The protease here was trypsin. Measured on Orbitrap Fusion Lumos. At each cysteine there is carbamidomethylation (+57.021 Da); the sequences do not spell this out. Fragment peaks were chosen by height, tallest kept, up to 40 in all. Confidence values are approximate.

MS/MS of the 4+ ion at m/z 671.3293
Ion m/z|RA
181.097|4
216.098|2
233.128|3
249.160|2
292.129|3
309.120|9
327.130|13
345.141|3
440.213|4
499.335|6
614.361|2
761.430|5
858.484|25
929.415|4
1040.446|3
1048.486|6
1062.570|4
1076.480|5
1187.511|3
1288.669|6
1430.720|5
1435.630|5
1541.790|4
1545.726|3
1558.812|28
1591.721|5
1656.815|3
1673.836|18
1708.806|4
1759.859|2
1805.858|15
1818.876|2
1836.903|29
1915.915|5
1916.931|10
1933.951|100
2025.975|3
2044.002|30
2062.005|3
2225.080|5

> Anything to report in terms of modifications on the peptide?
None to report.

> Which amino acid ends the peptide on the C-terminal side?
K, that is, lysine.

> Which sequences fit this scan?
ESQLYQPYDNRPEGFPFDRPVK (almost certain, 99%)

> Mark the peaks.
499.34 = y4, 614.36 = y5, 761.43 = y6, 858.48 = y7, 1062.57 = y9, 1288.67 = y11, 1558.81 = y13, 1673.84 = y14, 1836.90 = y15, 1933.95 = y16, 2062.01 = y17, 2225.08 = y18, 345.14 = b3, 1541.79 = y13-NH3, 1656.82 = y14-NH3, 1818.88 = y15-H2O, 1916.93 = y16-NH3, 2044.00 = y17-H2O, 327.13 = b3-H2O, 440.21 = b4-H2O, 216.10 = internal SQ, 292.13 = internal YQ

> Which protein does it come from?
Hemocyanin C-terminal domain-containing protein (g.40488, A0A1B6G827, Cuerna arida), residues 146 to 167.

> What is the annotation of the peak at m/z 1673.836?
m/z 1673.836: y14, the last 14 residues (DNRPEGFPFDRPVK), charge 1+.

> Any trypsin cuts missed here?
None were missed.